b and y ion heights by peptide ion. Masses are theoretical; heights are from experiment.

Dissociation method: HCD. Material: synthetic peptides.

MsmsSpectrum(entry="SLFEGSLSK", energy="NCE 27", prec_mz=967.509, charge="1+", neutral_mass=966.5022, peakList=[
    (147.113, 3, "y1"),
    (201.123, 8, "b2"),
    (234.145, 14, "y2"),
    (347.229, 39, "y3"),
    (348.192, 13, "b3"),
    (434.261, 39, "y4"),
    (477.234, 16, "b4"),
    (491.282, 100, "y5"),
    (534.256, 19, "b5"),
    (620.325, 64, "y6"),
    (621.288, 38, "b6"),
    (734.372, 27, "b7"),
    (767.393, 79, "y7"),
    (821.404, 30, "b8"),
    (880.477, 5, "y8")
])

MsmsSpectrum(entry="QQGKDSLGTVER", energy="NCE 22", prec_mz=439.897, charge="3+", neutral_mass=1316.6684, peakList=[
    (175.119, 5, "y1"),
    (202.119, 5, "y3²⁺"),
    (252.642, 9, "y4²⁺"),
    (257.124, 5, "b2"),
    (279.138, 1, "b5²⁺"),
    (281.153, 10, "y5²⁺"),
    (304.162, 16, "y2"),
    (314.146, 6, "b3"),
    (322.654, 1, "b6²⁺"),
    (337.695, 3, "y6²⁺"),
    (379.196, 4, "b7²⁺"),
    (403.230, 31, "y3"),
    (407.706, 1, "b8²⁺"),
    (458.230, 1, "b9²⁺"),
    (502.772, 1, "y9²⁺"),
    (504.278, 23, "y4"),
    (531.283, 40, "y10²⁺"),
    (557.268, 1, "b5"),
    (561.299, 100, "y5"),
    (572.286, 1, "b11²⁺"),
    (595.312, 5, "y11²⁺"),
    (644.300, 1, "b6"),
    (674.383, 4, "y6"),
    (757.384, 2, "b7"),
    (761.415, 2, "y7"),
    (814.405, 1, "b8"),
    (876.442, 2, "y8")
])

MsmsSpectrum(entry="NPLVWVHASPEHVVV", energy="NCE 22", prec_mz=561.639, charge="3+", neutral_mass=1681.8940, peakList=[
    (118.086, 100, "y1"),
    (212.103, 11, "b2"),
    (217.155, 14, "y2"),
    (325.187, 10, "b3"),
    (423.735, 5, "b7²⁺"),
    (502.769, 13, "b9²⁺"),
    (537.291, 6, "y10²⁺"),
    (630.330, 21, "y11²⁺"),
    (679.377, 4, "y6"),
    (679.864, 25, "y12²⁺"),
    (684.346, 13, "b12²⁺"),
    (733.881, 9, "b13²⁺"),
    (736.406, 14, "y13²⁺")
])

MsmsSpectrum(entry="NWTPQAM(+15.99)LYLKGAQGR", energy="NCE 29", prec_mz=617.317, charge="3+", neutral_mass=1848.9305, peakList=[
    (175.119, 3, "y1"),
    (232.140, 1, "y2"),
    (301.130, 35, "b2"),
    (308.680, 1, "y6²⁺"),
    (360.199, 1, "y3"),
    (402.177, 15, "b3"),
    (431.236, 1, "y4"),
    (446.754, 1, "y8²⁺"),
    (488.258, 13, "y5"),
    (503.296, 1, "y9²⁺"),
    (576.813, 2, "y10²⁺"),
    (612.332, 9, "y11²⁺"),
    (616.353, 8, "y6"),
    (676.361, 7, "y12²⁺"),
    (681.847, 1, "b11²⁺"),
    (724.888, 100, "y13²⁺"),
    (729.437, 7, "y7"),
    (775.411, 40, "y14²⁺"),
    (809.906, 1, "b14²⁺"),
    (838.417, 1, "b15²⁺"),
    (868.451, 2, "y15²⁺"),
    (892.500, 7, "y8"),
    (1005.584, 4, "y9"),
    (1152.619, 1, "y10"),
    (1223.656, 3, "y11"),
    (1351.715, 1, "y12"),
    (1448.768, 1, "y13")
])

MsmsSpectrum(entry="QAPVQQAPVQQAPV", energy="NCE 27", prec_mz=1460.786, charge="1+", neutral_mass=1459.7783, peakList=[
    (524.283, 100, "b5"),
    (652.341, 15, "b6"),
    (723.378, 49, "b7"),
    (738.414, 48, "y7"),
    (809.452, 28, "y8"),
    (919.500, 14, "b9"),
    (1047.558, 35, "b10"),
    (1175.617, 16, "b11"),
    (1246.654, 34, "b12"),
    (1261.690, 33, "y12")
])